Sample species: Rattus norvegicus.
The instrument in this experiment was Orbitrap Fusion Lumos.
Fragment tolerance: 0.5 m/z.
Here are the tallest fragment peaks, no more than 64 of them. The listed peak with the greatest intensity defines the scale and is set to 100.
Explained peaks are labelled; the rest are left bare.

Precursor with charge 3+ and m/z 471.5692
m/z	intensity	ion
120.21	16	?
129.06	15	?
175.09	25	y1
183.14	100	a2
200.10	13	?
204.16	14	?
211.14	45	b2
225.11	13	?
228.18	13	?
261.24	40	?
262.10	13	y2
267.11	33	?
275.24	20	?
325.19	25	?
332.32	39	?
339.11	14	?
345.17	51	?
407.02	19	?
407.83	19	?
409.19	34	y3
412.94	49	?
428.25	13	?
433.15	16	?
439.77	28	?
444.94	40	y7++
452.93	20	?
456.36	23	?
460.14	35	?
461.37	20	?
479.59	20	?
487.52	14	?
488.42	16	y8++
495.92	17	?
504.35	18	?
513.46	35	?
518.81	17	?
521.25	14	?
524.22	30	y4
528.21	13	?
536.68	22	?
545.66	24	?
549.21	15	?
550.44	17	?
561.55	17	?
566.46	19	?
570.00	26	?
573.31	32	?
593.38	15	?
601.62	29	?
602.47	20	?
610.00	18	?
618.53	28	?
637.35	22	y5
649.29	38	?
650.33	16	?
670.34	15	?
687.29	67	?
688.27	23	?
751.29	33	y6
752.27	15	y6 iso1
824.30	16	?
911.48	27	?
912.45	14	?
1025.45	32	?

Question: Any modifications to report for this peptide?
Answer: Yes, the following: oxidation on M10.

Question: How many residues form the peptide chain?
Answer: The peptide is 12 residues long.

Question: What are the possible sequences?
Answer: IPLNSHNLDM[Oxidation]SR - very high

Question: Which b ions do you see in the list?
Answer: b2.

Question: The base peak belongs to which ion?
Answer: Assignment for m/z 183.14: a2, i.e. the first 2 residues (IP), charge 1+, minus CO.

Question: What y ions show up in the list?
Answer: y1, y2, y3, y4, y5, y6, y7 and y8.